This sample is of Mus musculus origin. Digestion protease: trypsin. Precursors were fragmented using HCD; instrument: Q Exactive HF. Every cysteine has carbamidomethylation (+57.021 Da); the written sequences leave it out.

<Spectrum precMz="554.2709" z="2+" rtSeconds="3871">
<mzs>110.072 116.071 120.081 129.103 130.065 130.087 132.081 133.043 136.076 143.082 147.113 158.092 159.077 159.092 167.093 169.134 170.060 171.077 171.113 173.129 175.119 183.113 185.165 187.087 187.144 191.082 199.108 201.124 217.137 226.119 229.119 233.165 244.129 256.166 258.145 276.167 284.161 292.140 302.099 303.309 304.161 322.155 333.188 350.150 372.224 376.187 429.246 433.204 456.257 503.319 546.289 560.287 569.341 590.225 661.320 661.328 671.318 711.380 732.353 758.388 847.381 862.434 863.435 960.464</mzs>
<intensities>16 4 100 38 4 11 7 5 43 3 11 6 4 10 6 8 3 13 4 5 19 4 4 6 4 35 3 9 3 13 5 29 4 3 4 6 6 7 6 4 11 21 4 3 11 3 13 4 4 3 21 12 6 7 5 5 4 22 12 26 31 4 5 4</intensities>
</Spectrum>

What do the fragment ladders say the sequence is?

Precursor: m/z 554.2709; charge: 2+; neutral mass: 1106.527 Da.

Beginning at water plus a proton (19.018), read the y ions from the C-terminus:
y1 175.119: +156.101 = R
y2 304.161: +129.042 = E
y3 433.204: +129.043 = E
y4 546.289: +113.085 = L/I
y5 661.320: +115.031 = D
y6 732.353: +71.033 = A
y7 847.381: +115.028 = D
y8 960.464: +113.083 = L/I
How far from the last y ion to MH+? 147.07 = F

Result: FLDADLEER, 1106.524 Da (calculated). The mass differences alone cannot distinguish L from I.

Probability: 99%
Assignments: 120.08: imm F, 847.38: y7, 233.17: a2, 322.16: y5-H2O++, 546.29: y4, 175.12: y1, 732.35: y6, 304.16: y2, 158.09: y1-NH3, 302.10: internal DAD, 661.32: y5, 960.46: y8, 433.20: y3, 376.19: b3